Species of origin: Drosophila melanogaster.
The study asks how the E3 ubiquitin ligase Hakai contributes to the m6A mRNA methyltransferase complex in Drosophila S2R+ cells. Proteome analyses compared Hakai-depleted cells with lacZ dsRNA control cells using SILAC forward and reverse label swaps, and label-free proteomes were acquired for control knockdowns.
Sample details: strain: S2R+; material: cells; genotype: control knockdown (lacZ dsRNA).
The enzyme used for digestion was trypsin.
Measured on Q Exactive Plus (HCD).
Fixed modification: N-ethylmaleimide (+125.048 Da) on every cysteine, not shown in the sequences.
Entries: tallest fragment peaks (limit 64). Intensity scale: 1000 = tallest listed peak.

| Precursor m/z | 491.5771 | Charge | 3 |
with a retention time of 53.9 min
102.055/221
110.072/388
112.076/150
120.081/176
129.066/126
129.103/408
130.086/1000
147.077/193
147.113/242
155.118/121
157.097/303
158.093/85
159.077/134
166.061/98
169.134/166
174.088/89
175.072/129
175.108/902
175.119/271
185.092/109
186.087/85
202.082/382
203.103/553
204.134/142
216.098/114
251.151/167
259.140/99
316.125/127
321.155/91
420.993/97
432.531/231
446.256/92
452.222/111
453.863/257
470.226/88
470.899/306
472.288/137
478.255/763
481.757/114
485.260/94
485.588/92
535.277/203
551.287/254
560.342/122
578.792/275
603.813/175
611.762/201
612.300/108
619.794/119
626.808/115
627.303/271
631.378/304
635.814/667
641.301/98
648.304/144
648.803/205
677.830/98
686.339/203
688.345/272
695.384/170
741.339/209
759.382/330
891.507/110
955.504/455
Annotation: {"y1 +K": 147.113, "y2 +G": 204.134, "y5 +SLM[+15.9949]": 551.287, "y6 +H": 688.345, "y7 +A": 759.382, "y9 +PV": 955.504, "y9++": 478.255, "y10++ +N": 535.277, "y11++ +S": 578.792, "y12++ +N": 635.814, "y13++ +T": 686.339, "b2 +TT": 203.103, "y1-H2O": 129.103, "y1-NH3": 130.086, "y7-CH4SO": 695.384, "y9-CH4SO": 891.507, "y9-CH4SO++": 446.256, "y12-CH4SO++": 603.813, "y12-H2O++": 626.808, "y12-NH3++": 627.303, "y13-NH3++": 677.830, "b2-H2O": 185.092, "a2": 175.108, "internal NS-CO": 174.088, "internal NS": 202.082, "internal TN": 216.098, "internal NSN": 316.125, "imm. H": 110.072}
Rank 1: TTNSNPVAHSLM[+15.9949]GK (very high, 99%)
Modified residues: oxidation on M12; Formula: C60H101N19O22S; Monoisotopic mass: 1471.7089 Da; Matched intensity: 61%; Bond coverage: 10 of 13; Protein: Multifunctional protein r (r, P05990); Protein positions: 1905-1918; Neutral mass: 1471.709 Da; Residues whose order the peaks leave open: P6-V7, S10-M12